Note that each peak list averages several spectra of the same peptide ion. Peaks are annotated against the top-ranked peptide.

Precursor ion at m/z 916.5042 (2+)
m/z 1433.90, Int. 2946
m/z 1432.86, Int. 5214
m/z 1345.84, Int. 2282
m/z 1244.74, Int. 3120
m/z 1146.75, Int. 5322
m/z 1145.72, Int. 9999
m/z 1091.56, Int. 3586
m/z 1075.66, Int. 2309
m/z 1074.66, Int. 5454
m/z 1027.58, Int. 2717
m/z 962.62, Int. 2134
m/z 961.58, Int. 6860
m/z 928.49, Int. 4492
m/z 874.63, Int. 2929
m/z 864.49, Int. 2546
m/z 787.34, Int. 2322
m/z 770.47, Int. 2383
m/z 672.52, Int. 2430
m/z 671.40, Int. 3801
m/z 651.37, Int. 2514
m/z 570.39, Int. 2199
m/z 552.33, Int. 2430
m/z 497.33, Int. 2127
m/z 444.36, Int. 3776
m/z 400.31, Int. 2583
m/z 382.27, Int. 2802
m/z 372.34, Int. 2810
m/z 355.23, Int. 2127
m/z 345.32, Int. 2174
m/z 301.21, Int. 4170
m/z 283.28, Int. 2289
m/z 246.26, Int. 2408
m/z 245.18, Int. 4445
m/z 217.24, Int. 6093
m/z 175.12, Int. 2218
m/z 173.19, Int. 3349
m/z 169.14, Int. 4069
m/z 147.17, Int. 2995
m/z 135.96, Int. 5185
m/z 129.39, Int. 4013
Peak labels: 147.17 = y1; 246.26 = y2; 345.32 = y3; 444.36 = y4; 672.52 = y6; 787.34 = y7; 874.63 = y8; 961.58 = y9; 1074.66 = y10; 1145.72 = y11; 1244.74 = y12; 1345.84 = y13; 1432.86 = y14; 173.19 = b2; 301.21 = b4; 400.31 = b5; 770.47 = y7-NH3; 283.28 = b4-H2O; 382.27 = b5-H2O; 570.39 = b7-H2O; 1027.58 = b12-H2O; 372.34 = a5; 962.62 = y9 M+1; 1075.66 = y10 M+1; 1146.75 = y11 M+1; 1433.90 = y14 M+1
Potential peptides: {"TAAGVSTVALSSDLDVVVK": 0.99}
Modified residues: none | Molecular formula: C79H138N20O29 | Bonds covered: 15 of 18

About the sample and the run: Organism(s): Zea mays. Which fragmentation method? HCD. Fragment m/z values are accurate only to about 0.5.